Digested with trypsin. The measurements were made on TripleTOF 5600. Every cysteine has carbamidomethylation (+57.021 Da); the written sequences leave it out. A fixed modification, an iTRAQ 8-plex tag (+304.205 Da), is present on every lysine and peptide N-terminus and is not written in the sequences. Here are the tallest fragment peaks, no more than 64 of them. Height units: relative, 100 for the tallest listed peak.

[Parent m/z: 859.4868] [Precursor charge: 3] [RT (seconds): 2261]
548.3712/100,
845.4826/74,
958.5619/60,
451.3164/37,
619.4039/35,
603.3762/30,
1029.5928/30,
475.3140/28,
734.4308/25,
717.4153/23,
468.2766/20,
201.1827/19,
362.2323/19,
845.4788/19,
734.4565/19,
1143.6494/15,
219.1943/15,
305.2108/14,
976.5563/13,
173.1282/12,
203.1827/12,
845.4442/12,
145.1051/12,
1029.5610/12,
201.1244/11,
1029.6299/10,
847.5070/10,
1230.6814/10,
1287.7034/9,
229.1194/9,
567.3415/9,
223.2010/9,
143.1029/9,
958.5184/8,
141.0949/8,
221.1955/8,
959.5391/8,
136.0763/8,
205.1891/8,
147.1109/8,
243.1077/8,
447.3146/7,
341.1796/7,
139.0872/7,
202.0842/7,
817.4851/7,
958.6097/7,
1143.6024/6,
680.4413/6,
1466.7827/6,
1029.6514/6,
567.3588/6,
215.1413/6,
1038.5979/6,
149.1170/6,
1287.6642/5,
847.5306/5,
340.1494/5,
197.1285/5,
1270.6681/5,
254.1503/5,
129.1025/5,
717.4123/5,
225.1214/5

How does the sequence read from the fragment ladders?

The neutral mass of the precursor (m/z 859.4868, 3+) is 2575.439 Da.

From the C-terminus, the y series, with water plus one proton (19.018) as its origin:
y1 451.3164: +432.2986 = K(+304.21)
y2 548.3712: +97.0548 = P
y3 619.4039: +71.0327 = A
y4 734.4308: +115.0269 = D
y5 847.5306: +113.0998 = L/I
y6 976.5563: +129.0257 = E
Last y -> MH+ (whole peptide): 1599.89 = a stretch that the mass alone does not identify

In the b series, reading runs from the N-terminus and begins at a proton (1.007):
b1 362.2323: +361.2250 = G with the terminal +304.21
b2 475.3140: +113.0817 = L/I
b3 603.3762: +128.0622 = Q
b4 717.4153: +114.0391 = N
b5 845.4788: +128.0635 = Q
b6 958.5619: +113.0831 = L/I
b7 1029.5928: +71.0309 = A
b8 1143.6494: +114.0566 = N
b9 1230.6814: +87.0320 = S
b10 1287.7034: +57.0220 = G

Across the two ladders, b 1287.7034 to the complement of y 976.5563: 313.19 = a stretch that the mass alone does not identify

Result: GLQNQLANSG<313.19>ELDAPK, incomplete where a mass is shown. Mass does not tell L from I, so L stands for either.

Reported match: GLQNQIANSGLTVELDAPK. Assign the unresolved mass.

Gap 313.19 -> LTV (313.200)
Calculated mass 2575.443 Da; observed 2575.439 Da.

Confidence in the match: high, 99%
Explained peaks: 173.1282 -> TV-CO internal, 201.1244 -> TV internal, 202.0842 -> NS internal, 229.1194 -> VE internal, 243.1077 -> QN internal, 305.2108 -> cleaved tag, 362.2323 -> b1, 447.3146 -> a2, 451.3164 -> y1, 475.3140 -> b2, 548.3712 -> y2, 603.3762 -> b3, 619.4039 -> y3, 717.4123 -> y11^2+, 717.4153 -> b4, 734.4308 -> y4, 817.4851 -> a5, 845.4788 -> b5, 847.5306 -> y5, 958.5619 -> b6, 959.5391 -> y6-NH3, 976.5563 -> y6, 1029.5928 -> b7, 1143.6494 -> b8, 1230.6814 -> b9, 1270.6681 -> b10-NH3, 1287.7034 -> b10